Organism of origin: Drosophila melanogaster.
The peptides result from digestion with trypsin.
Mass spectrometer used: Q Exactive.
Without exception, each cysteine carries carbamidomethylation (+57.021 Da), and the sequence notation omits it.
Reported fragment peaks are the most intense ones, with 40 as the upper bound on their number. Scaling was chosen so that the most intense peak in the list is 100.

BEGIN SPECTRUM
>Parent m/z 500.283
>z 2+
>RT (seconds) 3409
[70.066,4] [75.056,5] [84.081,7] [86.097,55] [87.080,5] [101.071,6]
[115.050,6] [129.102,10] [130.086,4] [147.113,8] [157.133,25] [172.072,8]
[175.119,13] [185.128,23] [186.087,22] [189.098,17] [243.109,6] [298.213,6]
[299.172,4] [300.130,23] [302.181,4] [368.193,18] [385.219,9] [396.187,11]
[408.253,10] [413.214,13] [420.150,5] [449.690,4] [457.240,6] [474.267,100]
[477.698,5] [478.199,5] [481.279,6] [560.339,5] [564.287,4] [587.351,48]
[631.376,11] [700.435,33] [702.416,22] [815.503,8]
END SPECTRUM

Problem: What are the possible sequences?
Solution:
1) GGGQIIPTTR (99%)

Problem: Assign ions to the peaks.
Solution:
474.267  y4
86.097  imm(L/I)
587.351  y5
700.435  y6
300.130  b4
186.087  internal-GQ
413.214  b5
175.119  y1
396.187  b5-NH3
385.219  a5
172.072  b3
101.071  imm(Q)
115.050  b2
243.109  internal-GGQ
457.240  y4-NH3
70.066  imm(P)
299.172  internal-GQI
Likely interfering peptide: ALIAAGKLDK/2 at m/z 500.31, with y1 147.113, b2 185.128, b3 298.213, y5 560.339, y6 631.376, y7 702.416, y8 815.503